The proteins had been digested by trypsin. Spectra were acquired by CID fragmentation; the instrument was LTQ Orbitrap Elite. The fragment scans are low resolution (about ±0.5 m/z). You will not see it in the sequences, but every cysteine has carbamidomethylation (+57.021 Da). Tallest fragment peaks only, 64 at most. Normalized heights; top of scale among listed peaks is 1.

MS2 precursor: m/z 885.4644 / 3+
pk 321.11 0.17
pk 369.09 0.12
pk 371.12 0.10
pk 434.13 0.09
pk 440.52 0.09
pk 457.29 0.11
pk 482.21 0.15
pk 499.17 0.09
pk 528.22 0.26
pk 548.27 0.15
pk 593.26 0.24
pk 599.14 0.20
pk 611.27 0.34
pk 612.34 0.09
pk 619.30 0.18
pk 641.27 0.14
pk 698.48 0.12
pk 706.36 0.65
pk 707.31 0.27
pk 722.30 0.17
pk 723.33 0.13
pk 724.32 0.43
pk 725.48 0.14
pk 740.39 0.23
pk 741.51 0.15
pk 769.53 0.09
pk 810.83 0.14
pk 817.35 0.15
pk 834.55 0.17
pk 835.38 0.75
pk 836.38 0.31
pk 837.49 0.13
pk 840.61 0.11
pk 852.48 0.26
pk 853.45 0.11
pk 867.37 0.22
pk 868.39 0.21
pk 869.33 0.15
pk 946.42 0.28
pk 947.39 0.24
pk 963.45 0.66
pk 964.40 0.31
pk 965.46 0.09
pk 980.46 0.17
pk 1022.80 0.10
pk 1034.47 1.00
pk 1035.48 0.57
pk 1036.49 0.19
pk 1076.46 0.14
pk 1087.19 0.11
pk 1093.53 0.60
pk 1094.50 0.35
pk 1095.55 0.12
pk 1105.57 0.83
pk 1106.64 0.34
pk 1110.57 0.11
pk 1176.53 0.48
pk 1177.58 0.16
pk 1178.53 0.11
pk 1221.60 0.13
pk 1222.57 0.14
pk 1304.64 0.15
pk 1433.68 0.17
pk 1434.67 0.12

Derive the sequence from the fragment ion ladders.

The uncharged mass of the precursor at m/z 885.4644 (3+) is 2653.371 Da.

y-ion ladder, read starting at the C-terminus, from H2O plus a proton (19.018):
y? 321.11: +302.09 = residues not identified by this step
y? 434.13: +113.02 = L/I
y? 548.27: +114.14 = N
y? 619.30: +71.03 = A
y? 706.36: +87.06 = S
y? 835.38: +129.02 = E
y? 963.45: +128.07 = K/Q
y? 1034.47: +71.02 = A
y? 1105.57: +71.10 = A
y? 1176.53: +70.96 = A
y? 1304.64: +128.11 = K/Q
y? 1433.68: +129.04 = E
From the final y ion to the full peptide (MH+): 1220.70 = residues not identified by this step

Reading the b ions from the N-terminus, with a proton (1.007) as the start:
b? 482.21: +481.20 = residues not identified by this step
b? 611.27: +129.06 = E
b? 724.32: +113.05 = L/I
b? 852.48: +128.16 = K/Q
b? 980.46: +127.98 = K/Q
b? 1093.53: +113.07 = L/I
b? 1221.60: +128.07 = K/Q

The steps fix [481.20]EL(K/Q)(K/Q)L(K/Q)E(K/Q)AAA(K/Q)ESANL[302.09], where a mass stands for residues that they leave open. L stands for leucine or isoleucine, which have the same mass.

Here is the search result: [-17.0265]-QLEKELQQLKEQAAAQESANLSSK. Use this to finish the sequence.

Gap 481.20 -> [-17.0265]-QLEK (481.254)
Gap 302.09 -> SSK (302.159)
Total: 2653.356 Da calculated, 2653.371 Da from the precursor.

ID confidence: 99%
Annotation: 321.11 y3; 434.13 y4; 548.27 y5; 619.30 y6; 706.36 y7; 835.38 y8; 963.45 y9; 1034.47 y10; 1105.57 y11; 1176.53 y12; 1304.64 y13; 1433.68 y14; 1022.80 y19++; 1087.19 y20++; 482.21 b4; 611.27 b5; 724.32 b6; 852.48 b7; 980.46 b8; 1093.53 b9; 1221.60 b10; 740.39 b12++; 817.35 y8-H2O; 946.42 y9-NH3; 593.26 b5-H2O; 810.83 b14++ or y22+++; 612.34 b5 isotope; 725.48 b6 isotope; 836.38 y8 isotope; 853.45 b7 isotope; 964.40 y9 isotope; 1035.48 y10 isotope; 1094.50 b9 isotope; 1106.64 y11 isotope; 1177.58 y12 isotope; 1434.67 y14 isotope